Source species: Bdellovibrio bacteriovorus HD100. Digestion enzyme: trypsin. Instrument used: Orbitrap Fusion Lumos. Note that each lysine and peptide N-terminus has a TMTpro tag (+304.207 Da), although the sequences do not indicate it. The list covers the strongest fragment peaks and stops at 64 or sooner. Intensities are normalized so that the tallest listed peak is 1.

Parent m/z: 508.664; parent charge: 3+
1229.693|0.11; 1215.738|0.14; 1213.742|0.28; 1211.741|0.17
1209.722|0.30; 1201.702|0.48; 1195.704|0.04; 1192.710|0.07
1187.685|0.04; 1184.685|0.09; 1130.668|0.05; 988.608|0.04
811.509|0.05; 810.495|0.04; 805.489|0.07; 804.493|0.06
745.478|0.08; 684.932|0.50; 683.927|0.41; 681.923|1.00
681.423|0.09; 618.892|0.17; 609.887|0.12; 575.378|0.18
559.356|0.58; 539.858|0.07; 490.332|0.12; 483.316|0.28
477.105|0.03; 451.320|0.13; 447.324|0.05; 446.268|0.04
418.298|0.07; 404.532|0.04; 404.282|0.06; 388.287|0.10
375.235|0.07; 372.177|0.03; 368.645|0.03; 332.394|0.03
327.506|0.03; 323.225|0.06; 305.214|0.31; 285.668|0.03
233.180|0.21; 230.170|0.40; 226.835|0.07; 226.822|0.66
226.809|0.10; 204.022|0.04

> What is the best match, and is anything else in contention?
  LKDIASIR - 95%

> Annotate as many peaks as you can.
305.21 whole tag | 375.24 y3 | 418.30 b1 | 446.27 y4 | 483.32 b3++ | 539.86 b4++ | 559.36 y5 | 575.38 b5++ | 609.89 b6-H2O++ | 618.89 b6++

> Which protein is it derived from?
Flagellar P-ring protein (flgI, Q6MQD7), residues 27 to 34.